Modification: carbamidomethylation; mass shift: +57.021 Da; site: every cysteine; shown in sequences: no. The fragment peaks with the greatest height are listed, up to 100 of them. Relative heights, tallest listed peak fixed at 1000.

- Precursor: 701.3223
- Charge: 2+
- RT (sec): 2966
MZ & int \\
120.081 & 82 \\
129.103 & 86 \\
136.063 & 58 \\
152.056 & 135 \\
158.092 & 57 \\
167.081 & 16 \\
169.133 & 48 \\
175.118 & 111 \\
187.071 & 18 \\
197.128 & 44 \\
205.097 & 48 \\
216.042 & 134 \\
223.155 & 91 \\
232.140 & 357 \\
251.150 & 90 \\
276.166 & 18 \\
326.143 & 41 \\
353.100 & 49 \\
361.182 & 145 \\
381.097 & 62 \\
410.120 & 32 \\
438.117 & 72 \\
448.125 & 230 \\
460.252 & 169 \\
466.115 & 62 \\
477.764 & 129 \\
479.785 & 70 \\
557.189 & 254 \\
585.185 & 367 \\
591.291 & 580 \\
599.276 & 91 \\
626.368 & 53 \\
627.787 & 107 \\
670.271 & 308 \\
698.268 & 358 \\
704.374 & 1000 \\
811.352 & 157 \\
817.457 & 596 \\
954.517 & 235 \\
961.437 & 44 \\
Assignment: FGY[Phospho]HIIMVEGR, 99%
PTMs: phosphorylation on Y3 | Monoisotopic mass: 1400.6312 Da | Intensity explained: 89% | Backbone bonds with an ion: 10 of 10 | Protein's organism: Homo sapiens | Order not fixed by the main ion series: none
Annotated peaks: 120.081 is F immonium; 158.092 is y1-NH3; 175.118 is y1; 187.071 is int. EG; 205.097 is b2; 216.042 is Y(ph) immonium; 223.155 is int. HI-CO; 232.140 is y2; 251.150 is int. HI; 353.100 is int. Y[Phospho]H-CO; 361.182 is y3; 381.097 is int. Y[Phospho]H; 438.117 is int. GY[Phospho]H; 448.125 is b3; 460.252 is y4; 477.764 is y8^2; 557.189 is a4; 585.185 is b4; 591.291 is y5; 599.276 is y9^2; 627.787 is y10^2; 670.271 is a5; 698.268 is b5; 704.374 is y6; 811.352 is b6; 817.457 is y7; 954.517 is y8

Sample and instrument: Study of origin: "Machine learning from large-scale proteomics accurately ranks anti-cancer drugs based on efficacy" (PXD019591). In terms of species, the sample is from Homo sapiens. Cleavage enzyme: trypsin. Note that the instrument was Q Exactive Plus.